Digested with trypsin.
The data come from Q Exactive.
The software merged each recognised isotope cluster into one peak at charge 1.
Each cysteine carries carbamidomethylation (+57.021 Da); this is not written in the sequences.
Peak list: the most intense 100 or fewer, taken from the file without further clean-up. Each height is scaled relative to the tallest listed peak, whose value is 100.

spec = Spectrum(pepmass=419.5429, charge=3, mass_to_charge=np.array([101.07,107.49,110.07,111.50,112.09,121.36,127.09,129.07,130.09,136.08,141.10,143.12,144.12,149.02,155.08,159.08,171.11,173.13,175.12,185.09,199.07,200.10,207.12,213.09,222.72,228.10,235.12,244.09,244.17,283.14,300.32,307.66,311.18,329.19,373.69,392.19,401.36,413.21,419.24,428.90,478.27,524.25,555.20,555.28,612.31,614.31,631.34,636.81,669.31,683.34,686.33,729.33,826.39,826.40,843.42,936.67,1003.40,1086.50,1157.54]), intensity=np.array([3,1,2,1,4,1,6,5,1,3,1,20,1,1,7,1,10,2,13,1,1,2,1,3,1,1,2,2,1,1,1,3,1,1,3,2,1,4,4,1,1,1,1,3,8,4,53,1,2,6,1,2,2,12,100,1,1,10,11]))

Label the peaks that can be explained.
175.12 y1 +R
631.34 y4 +YHR
373.69 y5++ +D
843.42 y6 +P
1086.50 y9 +GAD
1157.54 y10 +A
171.11 b2 +VA
614.31 y4-NH3
307.66 y4-NH3++
729.33 y5-NH3
826.40 y6-NH3
413.21 y6-H2O++
143.12 a2
101.07 int(AG-CO)
129.07 int(AG)
185.09 int(DP-CO)
200.10 int(AGA)
213.09 int(DP)
244.09 int(GAD)
669.31 int(PDYHR)
110.07 immonium H
112.09 immonium R-NH3
136.08 immonium Y
144.12 a2 isotope

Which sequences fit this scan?
* VAGADPDYHRR 99%

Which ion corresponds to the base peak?
m/z 843.42 is y6: the last 6 residues (PDYHRR), charge 1+.

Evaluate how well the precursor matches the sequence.
Referenced to the computed m/z of 419.5425, the error is +0.9 ppm.

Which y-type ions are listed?
y1, y4, y5, y6, y9 and y10.